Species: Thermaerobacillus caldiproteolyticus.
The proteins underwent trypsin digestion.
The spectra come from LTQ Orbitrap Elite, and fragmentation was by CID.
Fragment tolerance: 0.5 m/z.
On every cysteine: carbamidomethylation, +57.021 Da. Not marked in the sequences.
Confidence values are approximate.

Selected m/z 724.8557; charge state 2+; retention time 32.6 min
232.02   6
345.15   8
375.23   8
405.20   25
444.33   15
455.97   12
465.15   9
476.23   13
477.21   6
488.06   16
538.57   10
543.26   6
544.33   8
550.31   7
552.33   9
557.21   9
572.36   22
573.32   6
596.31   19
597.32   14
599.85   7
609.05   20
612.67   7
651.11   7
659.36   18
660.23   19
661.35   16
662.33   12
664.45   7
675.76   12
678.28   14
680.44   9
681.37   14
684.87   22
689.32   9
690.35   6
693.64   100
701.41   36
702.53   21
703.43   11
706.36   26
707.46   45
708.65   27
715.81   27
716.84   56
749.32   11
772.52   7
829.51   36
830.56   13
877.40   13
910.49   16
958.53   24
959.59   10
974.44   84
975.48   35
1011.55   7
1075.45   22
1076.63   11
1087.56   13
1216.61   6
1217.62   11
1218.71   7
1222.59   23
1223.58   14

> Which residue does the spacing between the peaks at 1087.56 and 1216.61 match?
The step is 129.05; glutamate (E) has residue mass 129.04 and matches it.

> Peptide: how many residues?
Residue count: 12.

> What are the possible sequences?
{"MTEEEKEQVLGR": 0.99}

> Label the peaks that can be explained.
- 232.02: y(2)
- 345.15: y(3)
- 444.33: y(4)
- 572.36: y(5)
- 701.41: y(6)
- 829.51: y(7)
- 958.53: y(8)
- 1087.56: y(9)
- 1216.61: y(10)
- 609.05: y(10)++
- 659.36: y(11)++
- 877.40: b(7)
- 1217.62: b(10)
- 599.85: y(10)-H2O++
- 715.81: precursor-H2O++
- 716.84: precursor-NH3++
- 573.32: y(5) 13C
- 702.53: y(6) 13C
- 830.56: y(7) 13C
- 959.59: y(8) 13C
- 1218.71: b(10) 13C